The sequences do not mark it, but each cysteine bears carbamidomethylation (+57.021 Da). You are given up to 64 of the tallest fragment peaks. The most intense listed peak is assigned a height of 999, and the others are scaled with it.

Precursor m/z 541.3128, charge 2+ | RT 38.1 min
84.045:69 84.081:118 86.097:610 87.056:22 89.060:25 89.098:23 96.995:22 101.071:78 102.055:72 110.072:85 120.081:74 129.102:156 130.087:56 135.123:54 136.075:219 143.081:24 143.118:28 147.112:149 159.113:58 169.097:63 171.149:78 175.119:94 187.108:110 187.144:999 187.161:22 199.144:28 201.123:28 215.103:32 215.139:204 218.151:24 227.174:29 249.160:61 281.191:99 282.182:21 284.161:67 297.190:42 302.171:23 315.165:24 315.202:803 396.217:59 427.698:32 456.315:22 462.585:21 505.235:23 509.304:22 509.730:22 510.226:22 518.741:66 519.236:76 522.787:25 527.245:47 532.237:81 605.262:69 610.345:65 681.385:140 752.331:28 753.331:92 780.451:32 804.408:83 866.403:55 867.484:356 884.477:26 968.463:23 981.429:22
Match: TISVATLDGAK[+6.0201] [confident]
PTMs: a heavy SILAC label on K11
Monoisotopic mass: 1080.6122 Da
Explained intensity: 47%
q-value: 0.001
Protein: Very low-density lipoprotein receptor (Vldlr, P98156)
Taxon: Mus musculus
Measured neutral mass: 1080.611 Da
Peak annotations: Imm-L/I = 86.097 | y1-H2O = 135.123 | int. SV-CO = 159.113 | int. SV-H2O = 169.097 | int. SV = 187.108 | a2 = 187.144 | int. IS = 201.123 | b2 = 215.139 | y3 = 281.191 | b3-H2O = 284.161 | b3 = 302.171 | y4 = 396.217 | y5 = 509.304 | y6 = 610.345 | y7 = 681.385 | y8 = 780.451 | y9 = 867.484

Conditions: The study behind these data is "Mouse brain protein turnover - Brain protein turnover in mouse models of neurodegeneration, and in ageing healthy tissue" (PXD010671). The sample derives from Mus musculus. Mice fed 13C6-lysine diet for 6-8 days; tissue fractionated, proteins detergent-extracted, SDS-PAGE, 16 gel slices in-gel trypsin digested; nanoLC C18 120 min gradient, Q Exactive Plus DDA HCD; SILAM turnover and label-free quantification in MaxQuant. Sample conditions: medium: heavy lysine (13C6-lysine) diet. Proteins were subjected to digestion with trypsin. The peptide ions were fragmented by HCD.